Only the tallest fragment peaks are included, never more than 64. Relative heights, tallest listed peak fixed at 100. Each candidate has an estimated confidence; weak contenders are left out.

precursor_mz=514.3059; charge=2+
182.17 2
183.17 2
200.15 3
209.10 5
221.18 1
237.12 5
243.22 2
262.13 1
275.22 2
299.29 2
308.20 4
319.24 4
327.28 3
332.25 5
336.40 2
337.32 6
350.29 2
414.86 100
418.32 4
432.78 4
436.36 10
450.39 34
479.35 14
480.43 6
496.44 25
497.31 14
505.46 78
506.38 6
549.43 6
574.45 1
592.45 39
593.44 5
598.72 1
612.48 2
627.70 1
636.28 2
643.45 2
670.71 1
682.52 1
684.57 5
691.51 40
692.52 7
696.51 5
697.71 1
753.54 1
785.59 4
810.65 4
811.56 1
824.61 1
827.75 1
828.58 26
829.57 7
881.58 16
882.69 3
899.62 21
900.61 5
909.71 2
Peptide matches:
  KAHVIFGGAK, secure
Modifications: none
Theoretical neutral mass: 1026.5974 Da
Error: -0.2 ppm
Matched intensity: 80%
Bonds covered: 8 of 9
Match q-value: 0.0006
Source protein: Uncharacterized protein (NWMN_0677, A0A0H3K7H0)
Taxon: Staphylococcus aureus
Assignments:
y3: 275.22
b3-H2O: 319.24
y4: 332.25
b3: 337.32
y8^2: 414.86
b4-H2O: 418.32
b4: 436.36
y9^2: 450.39
y5: 479.35
y5 isotope: 480.43
prec-H2O^2: 505.46
b5: 549.43
y6: 592.45
y6 isotope: 593.44
y7: 691.51
y7 isotope: 692.52
b6: 696.51
b6 isotope: 697.71
b7: 753.54
y8: 828.58
y8 isotope: 829.57
b9: 881.58
b9 isotope: 882.69
y9: 899.62
y9 isotope: 900.61

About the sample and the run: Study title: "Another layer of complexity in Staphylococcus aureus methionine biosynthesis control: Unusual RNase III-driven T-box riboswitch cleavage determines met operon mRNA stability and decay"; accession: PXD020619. Species: Staphylococcus aureus subsp. aureus str. Newman. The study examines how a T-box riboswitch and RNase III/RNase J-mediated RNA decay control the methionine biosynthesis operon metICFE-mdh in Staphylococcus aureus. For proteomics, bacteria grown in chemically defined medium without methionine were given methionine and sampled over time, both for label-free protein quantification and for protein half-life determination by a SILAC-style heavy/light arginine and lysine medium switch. Experimental condition: strain: Newman; material: cells; medium: chemically defined medium without methionine; treatment: methionine addition after methionine deprivation; dose: 10 mM methionine. The protein sample was treated with trypsin for digestion. Fragments were measured at unit resolution, so match them within 0.5 m/z.